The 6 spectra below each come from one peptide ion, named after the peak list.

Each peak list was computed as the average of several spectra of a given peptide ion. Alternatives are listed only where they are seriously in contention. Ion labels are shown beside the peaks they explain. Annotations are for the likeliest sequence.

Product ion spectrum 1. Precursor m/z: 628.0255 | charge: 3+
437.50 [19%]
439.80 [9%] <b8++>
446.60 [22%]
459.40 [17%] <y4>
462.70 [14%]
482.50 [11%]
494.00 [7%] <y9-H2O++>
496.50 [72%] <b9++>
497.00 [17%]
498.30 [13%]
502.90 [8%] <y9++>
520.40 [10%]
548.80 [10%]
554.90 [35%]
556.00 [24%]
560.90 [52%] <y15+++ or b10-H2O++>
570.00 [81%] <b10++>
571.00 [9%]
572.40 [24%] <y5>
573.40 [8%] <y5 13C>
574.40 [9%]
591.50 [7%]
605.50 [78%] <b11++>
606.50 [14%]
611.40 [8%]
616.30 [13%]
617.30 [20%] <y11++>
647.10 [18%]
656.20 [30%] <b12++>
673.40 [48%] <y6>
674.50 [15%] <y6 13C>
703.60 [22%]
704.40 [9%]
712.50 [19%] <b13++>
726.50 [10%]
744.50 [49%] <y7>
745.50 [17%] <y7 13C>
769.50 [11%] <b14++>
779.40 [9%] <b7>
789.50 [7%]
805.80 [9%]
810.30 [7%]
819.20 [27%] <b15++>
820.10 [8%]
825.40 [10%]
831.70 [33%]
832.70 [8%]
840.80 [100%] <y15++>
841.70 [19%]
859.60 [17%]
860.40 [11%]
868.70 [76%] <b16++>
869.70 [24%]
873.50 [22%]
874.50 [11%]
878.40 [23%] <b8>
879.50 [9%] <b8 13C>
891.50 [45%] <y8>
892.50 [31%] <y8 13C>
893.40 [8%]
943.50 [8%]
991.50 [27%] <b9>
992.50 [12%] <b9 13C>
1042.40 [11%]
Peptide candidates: {"VCPRPPEVLFATINVVK": "very high, 99%"}
Matched intensity: 65%

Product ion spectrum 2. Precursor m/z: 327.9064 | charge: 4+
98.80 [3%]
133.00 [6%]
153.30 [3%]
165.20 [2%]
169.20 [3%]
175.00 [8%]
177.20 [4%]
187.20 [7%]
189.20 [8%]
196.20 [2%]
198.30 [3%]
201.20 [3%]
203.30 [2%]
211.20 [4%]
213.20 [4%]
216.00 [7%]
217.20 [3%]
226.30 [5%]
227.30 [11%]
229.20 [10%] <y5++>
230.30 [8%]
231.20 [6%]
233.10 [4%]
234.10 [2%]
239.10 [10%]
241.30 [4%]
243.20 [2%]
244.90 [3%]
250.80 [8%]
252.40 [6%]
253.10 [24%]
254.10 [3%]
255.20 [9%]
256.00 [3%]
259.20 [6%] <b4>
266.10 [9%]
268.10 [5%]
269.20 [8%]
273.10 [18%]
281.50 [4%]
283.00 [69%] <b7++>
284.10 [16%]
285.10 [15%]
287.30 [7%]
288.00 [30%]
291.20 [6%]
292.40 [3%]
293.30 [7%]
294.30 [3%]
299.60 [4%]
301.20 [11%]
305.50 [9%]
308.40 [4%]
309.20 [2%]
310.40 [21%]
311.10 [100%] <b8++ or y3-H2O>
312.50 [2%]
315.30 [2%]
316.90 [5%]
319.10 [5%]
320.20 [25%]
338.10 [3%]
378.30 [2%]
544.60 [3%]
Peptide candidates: {"GGSGHPAGGSSAGPGR": "high, 90%"}
Matched intensity: 31%

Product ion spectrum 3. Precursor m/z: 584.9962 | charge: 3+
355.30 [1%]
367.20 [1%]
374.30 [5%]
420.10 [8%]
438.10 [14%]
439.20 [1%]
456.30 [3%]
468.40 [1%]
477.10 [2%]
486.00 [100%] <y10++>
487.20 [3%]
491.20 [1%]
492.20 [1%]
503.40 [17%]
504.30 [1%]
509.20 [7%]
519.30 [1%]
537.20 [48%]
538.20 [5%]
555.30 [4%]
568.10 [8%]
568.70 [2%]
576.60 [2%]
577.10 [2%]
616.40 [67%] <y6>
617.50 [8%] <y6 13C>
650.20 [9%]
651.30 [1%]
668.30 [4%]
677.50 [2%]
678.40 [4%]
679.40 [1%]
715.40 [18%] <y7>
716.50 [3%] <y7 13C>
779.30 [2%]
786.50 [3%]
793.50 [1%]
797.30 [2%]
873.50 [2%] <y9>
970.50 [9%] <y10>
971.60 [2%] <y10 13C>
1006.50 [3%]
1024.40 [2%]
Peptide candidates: {"SLQLDIIPASVPGSEVK": "high, 90%"}
Matched intensity: 54%

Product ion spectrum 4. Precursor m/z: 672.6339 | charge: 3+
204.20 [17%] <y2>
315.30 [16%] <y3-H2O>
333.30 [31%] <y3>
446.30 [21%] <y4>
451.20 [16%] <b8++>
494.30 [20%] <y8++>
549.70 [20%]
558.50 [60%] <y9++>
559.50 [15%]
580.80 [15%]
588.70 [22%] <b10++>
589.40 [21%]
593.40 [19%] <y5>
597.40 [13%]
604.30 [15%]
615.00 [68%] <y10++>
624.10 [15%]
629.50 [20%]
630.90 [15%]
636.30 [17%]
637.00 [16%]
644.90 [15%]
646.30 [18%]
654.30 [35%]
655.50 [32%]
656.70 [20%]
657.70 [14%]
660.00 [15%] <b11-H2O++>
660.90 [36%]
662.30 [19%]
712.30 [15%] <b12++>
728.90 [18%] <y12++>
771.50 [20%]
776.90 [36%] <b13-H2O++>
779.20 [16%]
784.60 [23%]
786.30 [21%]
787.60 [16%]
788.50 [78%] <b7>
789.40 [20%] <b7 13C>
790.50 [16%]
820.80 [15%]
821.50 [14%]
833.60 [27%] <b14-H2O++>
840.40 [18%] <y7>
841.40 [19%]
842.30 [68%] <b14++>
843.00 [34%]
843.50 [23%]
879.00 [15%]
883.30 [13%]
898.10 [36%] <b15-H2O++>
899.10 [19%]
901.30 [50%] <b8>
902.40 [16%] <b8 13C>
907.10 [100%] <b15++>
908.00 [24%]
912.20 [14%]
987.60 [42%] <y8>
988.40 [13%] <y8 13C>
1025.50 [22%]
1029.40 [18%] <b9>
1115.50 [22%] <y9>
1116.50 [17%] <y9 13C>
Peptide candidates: {"TC[Carbamidomethyl]NPSDILQM[Oxidation]C[Carbamidomethyl]SFLEGK": "very high, 99%"}
Matched intensity: 56%

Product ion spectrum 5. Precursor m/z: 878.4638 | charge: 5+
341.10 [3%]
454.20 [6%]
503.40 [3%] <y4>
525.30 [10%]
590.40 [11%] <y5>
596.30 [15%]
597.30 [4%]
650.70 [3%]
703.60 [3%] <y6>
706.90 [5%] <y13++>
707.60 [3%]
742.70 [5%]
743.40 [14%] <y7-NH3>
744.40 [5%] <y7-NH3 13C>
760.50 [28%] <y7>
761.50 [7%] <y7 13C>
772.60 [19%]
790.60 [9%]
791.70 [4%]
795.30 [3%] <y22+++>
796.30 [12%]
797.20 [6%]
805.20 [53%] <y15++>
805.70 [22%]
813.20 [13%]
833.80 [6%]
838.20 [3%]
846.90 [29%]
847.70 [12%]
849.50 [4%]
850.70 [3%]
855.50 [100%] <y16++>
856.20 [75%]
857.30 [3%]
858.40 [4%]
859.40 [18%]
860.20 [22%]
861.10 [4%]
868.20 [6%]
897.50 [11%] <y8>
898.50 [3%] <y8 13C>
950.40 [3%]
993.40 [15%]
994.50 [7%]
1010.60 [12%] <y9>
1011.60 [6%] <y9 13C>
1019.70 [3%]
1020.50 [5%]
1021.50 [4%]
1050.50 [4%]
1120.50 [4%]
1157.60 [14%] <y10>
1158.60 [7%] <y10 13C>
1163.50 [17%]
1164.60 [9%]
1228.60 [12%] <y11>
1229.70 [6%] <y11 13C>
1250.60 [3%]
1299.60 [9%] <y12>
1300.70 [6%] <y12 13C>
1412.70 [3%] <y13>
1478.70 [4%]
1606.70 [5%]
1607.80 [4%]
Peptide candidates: {"YSSTRSSHDTSRAASWPKFLGDIKTPVLAAFLHGISNNKK": "high, 90%"}
Matched intensity: 44%

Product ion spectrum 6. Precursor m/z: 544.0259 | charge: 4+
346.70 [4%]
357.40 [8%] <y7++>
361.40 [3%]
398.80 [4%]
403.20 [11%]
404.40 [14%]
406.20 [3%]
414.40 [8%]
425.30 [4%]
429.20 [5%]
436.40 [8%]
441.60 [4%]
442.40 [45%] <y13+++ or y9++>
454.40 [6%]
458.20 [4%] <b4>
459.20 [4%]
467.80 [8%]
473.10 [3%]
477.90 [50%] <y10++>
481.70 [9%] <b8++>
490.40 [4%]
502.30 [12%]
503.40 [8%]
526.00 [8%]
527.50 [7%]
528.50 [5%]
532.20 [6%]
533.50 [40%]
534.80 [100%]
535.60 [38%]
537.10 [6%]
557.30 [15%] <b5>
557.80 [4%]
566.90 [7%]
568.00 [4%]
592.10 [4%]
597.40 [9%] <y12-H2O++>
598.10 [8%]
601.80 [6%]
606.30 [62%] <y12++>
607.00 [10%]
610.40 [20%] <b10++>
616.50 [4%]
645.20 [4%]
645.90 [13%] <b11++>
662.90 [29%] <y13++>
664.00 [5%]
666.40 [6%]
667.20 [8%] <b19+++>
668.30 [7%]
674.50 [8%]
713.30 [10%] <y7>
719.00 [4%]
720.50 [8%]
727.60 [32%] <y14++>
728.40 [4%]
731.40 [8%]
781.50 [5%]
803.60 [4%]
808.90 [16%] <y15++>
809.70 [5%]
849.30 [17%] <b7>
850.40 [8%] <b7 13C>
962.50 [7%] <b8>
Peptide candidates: {"KSQNVYELQEAGIGGICHAR": "very high, 99%"}
Matched intensity: 46%

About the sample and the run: The sample was obtained from Gallus gallus. Fragmentation method: CID. Fragments were measured at unit resolution, so match them within 0.5 m/z.